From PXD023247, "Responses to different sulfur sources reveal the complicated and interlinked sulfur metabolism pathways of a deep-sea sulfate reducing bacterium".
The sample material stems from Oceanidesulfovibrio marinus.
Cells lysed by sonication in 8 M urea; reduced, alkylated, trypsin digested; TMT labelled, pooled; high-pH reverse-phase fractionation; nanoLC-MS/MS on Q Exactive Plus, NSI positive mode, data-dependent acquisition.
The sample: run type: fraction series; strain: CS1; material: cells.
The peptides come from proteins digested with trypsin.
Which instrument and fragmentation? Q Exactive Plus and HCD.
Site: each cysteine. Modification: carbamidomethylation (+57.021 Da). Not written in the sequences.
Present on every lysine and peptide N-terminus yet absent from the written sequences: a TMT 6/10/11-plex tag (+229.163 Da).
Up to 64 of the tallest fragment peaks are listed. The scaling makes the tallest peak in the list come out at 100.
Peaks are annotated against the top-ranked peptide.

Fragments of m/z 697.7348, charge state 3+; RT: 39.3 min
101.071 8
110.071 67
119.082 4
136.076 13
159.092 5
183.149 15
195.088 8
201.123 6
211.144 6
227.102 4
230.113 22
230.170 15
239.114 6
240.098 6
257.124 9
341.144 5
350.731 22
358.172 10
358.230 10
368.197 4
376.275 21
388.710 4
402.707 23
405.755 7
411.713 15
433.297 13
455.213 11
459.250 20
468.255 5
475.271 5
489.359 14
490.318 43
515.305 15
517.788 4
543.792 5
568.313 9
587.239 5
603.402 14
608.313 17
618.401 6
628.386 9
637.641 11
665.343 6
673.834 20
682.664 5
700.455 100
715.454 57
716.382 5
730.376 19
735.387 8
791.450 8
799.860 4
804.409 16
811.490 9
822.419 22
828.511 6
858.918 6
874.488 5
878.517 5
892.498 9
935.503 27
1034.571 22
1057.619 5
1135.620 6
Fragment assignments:
376.275 y1 +K
433.297 y2 +G
490.318 y3 +G
603.402 y4 +L
700.455 y5 +P
350.731 y5(2+)
828.511 y6 +Q
1057.619 y8 +TQ
475.271 b3 +STG
735.387 b5 +PY
822.419 b6 +S
935.503 b7 +L
1034.571 b8 +V
1135.620 b9 +T
811.490 y6-17
804.409 b6-18
358.172 int. TQQ
101.071 Imm-Q
136.076 Imm-Y
230.170 whole tag
Suggested sequence: STGPYSLVTQQPLGGK
Conf.: secure
Competing matches: nothing close
Modified residues: only the fixed ones
Molecular formula: C88[13C]8H157N21[15N]2O28
Calculated mass: 2090.1777 Da
Explained intensity: 43%
Bonds covered: 12 of 15
Neutral mass: 2090.183 Da
Residues the ladder does not order: S1-G3, P4-Y5
Probably mixed in: GIDIYTHGEMIPCHGYPELK/4 at m/z 697.86, with y2 489.359, b3 515.305, y3 618.401, b4 628.386, y4 715.454, b5 791.450, y5 878.517, b6 892.498